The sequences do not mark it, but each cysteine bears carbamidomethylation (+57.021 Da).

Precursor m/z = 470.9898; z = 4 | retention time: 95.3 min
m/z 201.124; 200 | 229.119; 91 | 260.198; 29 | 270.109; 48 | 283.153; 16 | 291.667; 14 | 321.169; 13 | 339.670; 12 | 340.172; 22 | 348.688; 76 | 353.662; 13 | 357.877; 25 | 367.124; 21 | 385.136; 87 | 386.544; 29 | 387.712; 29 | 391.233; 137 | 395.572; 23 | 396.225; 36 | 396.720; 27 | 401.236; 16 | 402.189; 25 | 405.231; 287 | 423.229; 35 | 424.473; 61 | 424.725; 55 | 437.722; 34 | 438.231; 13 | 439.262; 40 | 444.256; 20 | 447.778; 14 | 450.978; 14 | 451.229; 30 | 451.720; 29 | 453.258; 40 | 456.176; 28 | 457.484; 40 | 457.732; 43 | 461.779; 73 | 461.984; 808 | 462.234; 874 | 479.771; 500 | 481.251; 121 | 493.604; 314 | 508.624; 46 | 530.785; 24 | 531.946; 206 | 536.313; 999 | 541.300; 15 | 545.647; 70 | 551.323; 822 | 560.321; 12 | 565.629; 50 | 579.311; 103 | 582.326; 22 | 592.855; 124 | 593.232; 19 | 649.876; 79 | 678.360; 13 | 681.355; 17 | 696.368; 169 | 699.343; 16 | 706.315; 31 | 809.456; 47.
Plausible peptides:
1. EGTDAHLPVCLQLHYK [0.99]
PTMs: only the fixed ones; Monoisotopic mass: 1879.9251 Da; Precursor mass error: +2.7 ppm; Share of listed intensity explained: 17%; Backbone bonds with an ion: 8 of 15; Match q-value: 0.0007; Species: Mus musculus; Measured neutral mass: 1879.930 Da; Stretches of unproven order: E1-G2, A5-L7, L11-Q12, L13-K16
Assignments:
560.321 → y4
401.236 → y6^2+
481.251 → y7^2+
321.169 → y7^3+
530.785 → y8^2+
579.311 → y9^2+
386.544 → y9^3+
493.604 → y12^3+
531.946 → y13^3+
565.629 → y14^3+
424.473 → y14^4+
270.109 → b3-18
385.136 → b4-18
456.176 → b5-18
593.232 → b6-18
706.315 → b7-18
353.662 → b7-18^2+
402.189 → b8-18^2+
451.720 → b9-18^2+
424.725 → y14^4+ 13C

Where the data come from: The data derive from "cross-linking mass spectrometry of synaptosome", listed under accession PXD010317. The sample was obtained from Mus musculus. The protease here was trypsin. Instrument used: LTQ Orbitrap Elite. Fragmentation used: CID.